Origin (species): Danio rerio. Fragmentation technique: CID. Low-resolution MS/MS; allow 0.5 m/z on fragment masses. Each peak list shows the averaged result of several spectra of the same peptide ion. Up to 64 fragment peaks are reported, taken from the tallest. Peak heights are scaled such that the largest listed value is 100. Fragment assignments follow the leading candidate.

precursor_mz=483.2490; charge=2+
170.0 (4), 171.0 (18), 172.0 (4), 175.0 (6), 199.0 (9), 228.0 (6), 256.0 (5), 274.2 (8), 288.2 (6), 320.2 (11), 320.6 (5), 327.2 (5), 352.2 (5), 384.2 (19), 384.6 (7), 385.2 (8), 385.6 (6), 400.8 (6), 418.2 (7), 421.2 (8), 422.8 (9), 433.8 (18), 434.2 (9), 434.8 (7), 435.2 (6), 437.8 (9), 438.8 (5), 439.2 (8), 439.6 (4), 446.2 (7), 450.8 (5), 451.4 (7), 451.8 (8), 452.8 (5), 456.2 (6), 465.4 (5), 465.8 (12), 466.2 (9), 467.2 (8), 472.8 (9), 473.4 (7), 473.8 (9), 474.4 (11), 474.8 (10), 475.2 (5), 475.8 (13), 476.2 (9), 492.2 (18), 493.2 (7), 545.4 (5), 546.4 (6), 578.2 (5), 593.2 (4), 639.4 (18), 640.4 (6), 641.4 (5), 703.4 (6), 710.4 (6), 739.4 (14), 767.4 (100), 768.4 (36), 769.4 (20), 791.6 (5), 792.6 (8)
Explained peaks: {"y1 +R": 175.0, "y2 +V": 274.2, "y3 +M[Oxidation]": 421.2, "y4 +A": 492.2, "y5 +M[Oxidation]": 639.4, "y5(2+)": 320.2, "y6 +A": 710.4, "y7 +G": 767.4, "y7(2+)": 384.2, "y8(2+) +V": 433.8, "b2 +VV": 199.0, "b4 +GA": 327.2, "b6 +M[Oxidation]A": 545.4, "b5-H2O": 456.2, "a2": 171.0, "y4+i": 493.2, "y5+i": 640.4, "y7+i": 768.4}
Putative peptide: VVGAM[Oxidation]AM[Oxidation]VR
Confidence: 0.99
Matched intensity: 47%; Cleavages seen: 8 of 8